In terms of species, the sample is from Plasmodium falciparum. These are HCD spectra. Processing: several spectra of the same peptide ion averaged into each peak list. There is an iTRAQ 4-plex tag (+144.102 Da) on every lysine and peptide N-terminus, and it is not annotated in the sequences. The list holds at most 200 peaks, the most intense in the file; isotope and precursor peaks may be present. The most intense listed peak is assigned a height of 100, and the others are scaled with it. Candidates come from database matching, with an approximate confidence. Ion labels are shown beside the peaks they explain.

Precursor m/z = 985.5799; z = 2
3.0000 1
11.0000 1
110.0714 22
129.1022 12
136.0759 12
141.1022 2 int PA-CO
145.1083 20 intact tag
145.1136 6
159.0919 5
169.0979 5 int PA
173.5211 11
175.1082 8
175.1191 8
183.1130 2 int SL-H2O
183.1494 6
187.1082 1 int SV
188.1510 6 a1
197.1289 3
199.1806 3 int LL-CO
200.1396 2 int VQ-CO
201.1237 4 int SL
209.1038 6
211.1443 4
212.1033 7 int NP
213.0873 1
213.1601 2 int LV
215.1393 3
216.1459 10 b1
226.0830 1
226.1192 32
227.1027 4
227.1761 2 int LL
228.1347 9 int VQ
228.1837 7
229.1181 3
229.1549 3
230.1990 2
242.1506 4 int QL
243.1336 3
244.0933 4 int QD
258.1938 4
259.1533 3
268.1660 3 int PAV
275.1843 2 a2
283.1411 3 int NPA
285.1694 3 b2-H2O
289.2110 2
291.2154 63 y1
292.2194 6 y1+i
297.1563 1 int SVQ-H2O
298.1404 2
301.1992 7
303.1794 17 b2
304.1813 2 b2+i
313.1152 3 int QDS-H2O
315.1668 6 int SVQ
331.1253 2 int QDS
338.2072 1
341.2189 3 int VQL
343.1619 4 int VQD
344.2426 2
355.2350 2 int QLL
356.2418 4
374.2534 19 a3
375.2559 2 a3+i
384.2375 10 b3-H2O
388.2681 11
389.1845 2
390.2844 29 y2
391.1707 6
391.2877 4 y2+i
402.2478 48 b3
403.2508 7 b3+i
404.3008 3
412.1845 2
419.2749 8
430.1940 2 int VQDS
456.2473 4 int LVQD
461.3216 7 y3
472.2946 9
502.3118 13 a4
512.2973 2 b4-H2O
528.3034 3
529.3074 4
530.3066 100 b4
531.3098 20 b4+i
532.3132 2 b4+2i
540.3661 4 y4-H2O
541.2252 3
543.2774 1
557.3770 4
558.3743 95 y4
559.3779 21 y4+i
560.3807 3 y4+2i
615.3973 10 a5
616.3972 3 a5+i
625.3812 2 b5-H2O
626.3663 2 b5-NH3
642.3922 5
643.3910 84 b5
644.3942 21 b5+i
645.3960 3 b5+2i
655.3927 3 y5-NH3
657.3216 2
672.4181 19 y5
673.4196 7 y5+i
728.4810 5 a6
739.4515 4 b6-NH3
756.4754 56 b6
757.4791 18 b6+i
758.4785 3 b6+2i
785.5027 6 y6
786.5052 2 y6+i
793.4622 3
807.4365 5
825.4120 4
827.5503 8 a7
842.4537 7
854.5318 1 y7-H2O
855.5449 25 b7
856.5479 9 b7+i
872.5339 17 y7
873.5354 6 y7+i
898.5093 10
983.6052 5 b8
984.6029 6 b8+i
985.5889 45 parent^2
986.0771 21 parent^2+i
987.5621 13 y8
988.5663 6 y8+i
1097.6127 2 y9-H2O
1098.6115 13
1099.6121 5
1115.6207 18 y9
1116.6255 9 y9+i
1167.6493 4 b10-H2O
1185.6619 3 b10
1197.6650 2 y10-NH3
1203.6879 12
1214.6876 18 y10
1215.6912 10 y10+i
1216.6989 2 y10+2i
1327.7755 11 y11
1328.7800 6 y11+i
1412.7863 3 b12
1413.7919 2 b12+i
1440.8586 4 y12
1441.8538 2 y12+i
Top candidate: ASVQLLVQDSLNPAVK
Est. probability: 0.99
Modifications: only the fixed ones | Formula: C82[13C]6H152N22[15N]2O26 | Intensity explained: 78% | Order taken from the database: none